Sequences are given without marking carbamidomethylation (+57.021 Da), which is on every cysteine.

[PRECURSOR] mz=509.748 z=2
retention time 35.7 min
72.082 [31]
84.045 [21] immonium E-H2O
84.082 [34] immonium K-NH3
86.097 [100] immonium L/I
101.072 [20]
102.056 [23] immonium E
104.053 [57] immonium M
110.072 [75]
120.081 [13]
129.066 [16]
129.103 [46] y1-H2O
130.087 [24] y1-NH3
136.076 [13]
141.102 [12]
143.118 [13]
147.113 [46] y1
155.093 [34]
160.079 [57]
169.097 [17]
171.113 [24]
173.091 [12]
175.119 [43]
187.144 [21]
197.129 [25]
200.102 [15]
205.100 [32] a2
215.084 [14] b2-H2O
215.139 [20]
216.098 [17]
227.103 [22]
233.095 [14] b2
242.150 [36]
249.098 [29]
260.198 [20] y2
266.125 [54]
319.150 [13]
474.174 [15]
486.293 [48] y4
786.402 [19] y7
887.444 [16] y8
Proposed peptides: {"MTANDPELK": "almost certain"}
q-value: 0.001 | Taxon: Caenorhabditis elegans | Order not fixed by the main ion series: A3-D5, P6-E7

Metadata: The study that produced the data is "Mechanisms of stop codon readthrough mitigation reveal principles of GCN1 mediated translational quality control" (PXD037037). Species listed for the study: Caenorhabditis elegans and Homo sapiens. Peptides were produced with trypsin as the protease. The spectra come from Q Exactive HF, and fragmentation was by HCD.